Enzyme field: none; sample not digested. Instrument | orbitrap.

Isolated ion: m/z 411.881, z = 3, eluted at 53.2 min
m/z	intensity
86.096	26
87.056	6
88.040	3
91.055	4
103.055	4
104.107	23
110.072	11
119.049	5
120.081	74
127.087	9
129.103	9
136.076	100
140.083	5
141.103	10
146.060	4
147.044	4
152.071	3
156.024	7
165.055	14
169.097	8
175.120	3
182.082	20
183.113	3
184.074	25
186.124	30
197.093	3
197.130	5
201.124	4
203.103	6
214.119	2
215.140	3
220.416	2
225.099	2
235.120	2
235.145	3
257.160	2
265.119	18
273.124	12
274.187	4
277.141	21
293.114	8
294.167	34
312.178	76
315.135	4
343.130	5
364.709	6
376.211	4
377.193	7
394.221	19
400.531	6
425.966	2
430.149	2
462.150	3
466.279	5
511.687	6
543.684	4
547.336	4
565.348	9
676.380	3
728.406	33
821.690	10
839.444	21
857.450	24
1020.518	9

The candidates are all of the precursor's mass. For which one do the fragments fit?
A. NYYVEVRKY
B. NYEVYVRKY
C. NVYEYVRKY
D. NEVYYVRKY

C.

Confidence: very strong, 99%
Fragment annotation: 136.08: immonium Y | 728.41: y5 | 186.12: a2 | 857.45: y6 | 839.44: y6-H2O | 182.08: y1 | 565.35: y4 | 1020.52: y7 | 364.71: y5^2 | 87.06: a1 | 466.28: y3 | 547.34: y4-H2O | 197.09: b2-NH3 | 214.12: b2